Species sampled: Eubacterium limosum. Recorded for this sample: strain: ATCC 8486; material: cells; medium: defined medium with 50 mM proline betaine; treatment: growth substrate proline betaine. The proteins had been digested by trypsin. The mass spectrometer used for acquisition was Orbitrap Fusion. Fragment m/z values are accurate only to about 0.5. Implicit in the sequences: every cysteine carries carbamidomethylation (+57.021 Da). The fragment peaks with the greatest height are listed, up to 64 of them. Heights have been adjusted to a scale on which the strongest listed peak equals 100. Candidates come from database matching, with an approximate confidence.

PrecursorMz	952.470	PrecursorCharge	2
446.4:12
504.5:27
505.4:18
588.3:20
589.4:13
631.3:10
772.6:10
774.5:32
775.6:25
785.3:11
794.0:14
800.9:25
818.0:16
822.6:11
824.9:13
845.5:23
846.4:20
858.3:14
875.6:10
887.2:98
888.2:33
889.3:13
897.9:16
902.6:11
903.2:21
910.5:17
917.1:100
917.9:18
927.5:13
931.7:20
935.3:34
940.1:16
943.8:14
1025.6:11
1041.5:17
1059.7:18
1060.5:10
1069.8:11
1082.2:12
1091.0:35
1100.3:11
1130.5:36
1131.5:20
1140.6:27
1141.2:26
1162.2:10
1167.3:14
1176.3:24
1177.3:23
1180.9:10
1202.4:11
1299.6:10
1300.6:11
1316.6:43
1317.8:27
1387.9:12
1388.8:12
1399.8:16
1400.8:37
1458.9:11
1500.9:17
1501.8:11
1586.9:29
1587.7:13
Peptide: FAANTPGSELAAWAAQWL
Confidence: confident, 99%
Modifications: none
Chemical formula: C89H126N22O25
Theoretical neutral mass: 1902.9264 Da
Share of listed intensity explained: 31%
Cleavages seen: 8 of 17
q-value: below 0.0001
Measured neutral mass: 1902.925 Da
Residues the ladder does not order: F1-N4, P6-E9, L10-A11, W17-L18
Assignments: 446.4 (y3), 588.3 (y5), 631.3 (a7), 774.5 (y6), 845.5 (y7), 875.6 (b9), 943.8 (prec-H2O(2+)), 1041.5 (b11-H2O), 1130.5 (b12), 1131.5 (b12 M+1), 1140.6 (y10-H2O), 1299.6 (b13-NH3), 1300.6 (b13-NH3 M+1), 1316.6 (b13), 1317.8 (b13 M+1), 1399.8 (y13), 1458.9 (b15), 1500.9 (y14), 1501.8 (y14 M+1), 1586.9 (b16), 1587.7 (b16 M+1)